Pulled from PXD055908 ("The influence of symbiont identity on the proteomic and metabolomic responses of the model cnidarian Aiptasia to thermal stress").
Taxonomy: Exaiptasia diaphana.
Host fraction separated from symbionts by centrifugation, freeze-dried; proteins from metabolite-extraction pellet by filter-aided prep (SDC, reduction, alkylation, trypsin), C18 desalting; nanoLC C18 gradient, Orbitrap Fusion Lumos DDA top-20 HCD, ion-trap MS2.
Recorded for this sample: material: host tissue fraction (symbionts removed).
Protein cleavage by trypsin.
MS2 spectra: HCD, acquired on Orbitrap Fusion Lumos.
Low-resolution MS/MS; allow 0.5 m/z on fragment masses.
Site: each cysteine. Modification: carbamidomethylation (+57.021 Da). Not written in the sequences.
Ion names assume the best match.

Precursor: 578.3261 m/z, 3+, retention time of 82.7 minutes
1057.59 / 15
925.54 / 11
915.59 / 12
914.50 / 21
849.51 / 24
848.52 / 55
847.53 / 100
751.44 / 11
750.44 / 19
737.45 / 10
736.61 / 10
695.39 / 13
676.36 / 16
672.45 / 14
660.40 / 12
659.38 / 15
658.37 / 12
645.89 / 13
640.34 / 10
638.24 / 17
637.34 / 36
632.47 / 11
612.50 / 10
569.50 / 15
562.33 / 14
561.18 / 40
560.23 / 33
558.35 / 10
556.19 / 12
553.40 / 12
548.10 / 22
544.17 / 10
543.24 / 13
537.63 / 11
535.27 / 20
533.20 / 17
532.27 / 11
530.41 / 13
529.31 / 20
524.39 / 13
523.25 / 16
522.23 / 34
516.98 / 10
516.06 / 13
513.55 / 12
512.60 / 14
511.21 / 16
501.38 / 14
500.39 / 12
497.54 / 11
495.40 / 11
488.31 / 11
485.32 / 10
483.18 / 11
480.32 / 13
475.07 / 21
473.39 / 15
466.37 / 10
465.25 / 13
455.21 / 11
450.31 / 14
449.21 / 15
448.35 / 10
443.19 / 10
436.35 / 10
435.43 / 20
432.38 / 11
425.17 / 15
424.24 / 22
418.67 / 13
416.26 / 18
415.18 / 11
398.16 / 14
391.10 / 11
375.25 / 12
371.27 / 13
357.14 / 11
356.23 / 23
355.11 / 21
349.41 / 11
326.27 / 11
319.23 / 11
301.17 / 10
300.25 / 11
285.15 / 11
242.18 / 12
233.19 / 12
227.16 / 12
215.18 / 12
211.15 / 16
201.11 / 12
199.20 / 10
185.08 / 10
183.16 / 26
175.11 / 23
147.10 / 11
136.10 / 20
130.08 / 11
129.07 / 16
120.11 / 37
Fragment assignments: 175.11 [y1], 375.25 [y3], 522.23 [y4], 637.34 [y5], 750.44 [y6], 847.53 [y7], 424.24 [y7^2], 1057.59 [y9], 416.26 [b4], 676.36 [b6], 736.61 [b13^2], 185.08 [b2-17], 285.15 [b3-18], 658.37 [b6-18], 529.31 [b5 or y9^2], 659.38 [y11^2 or b6-17], 120.11 [imm. F], 638.24 [y5+i], 751.44 [y6+i], 848.52 [y7+i]
First choice: NSTIIFPLPIDFISR 65%; alternatively NSTIIFPLPIDFLSR 35%
Observed mass: 1731.956 Da